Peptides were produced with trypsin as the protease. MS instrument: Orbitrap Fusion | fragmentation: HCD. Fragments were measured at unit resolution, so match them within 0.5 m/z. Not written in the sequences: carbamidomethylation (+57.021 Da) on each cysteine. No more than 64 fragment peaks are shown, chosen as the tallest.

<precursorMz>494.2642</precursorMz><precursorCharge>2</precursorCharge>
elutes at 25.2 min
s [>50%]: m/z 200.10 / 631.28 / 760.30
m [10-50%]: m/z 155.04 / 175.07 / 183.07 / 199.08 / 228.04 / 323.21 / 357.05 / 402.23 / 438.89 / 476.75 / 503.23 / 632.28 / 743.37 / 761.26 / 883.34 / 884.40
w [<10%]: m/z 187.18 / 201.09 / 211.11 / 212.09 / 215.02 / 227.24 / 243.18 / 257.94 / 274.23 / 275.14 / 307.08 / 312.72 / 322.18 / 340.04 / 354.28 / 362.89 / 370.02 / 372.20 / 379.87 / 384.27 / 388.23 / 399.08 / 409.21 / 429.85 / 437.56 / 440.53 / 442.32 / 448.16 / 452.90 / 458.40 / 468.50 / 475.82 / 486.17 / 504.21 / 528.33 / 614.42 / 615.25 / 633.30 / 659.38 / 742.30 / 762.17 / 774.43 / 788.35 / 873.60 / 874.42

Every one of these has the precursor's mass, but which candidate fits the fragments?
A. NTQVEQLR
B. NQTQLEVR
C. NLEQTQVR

Best fit: C

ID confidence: 99%
Peak assignments:
175.07  y1
200.10  a2
211.11  b2-NH3
228.04  b2
274.23  y2
340.04  b3-NH3
357.05  b3
384.27  y3-H2O
402.23  y3
486.17  y4-NH3
503.23  y4
504.21  y4 isotope
631.28  y5
632.28  y5 isotope
742.30  y6-H2O
743.37  y6-NH3
760.30  y6
761.26  y6 isotope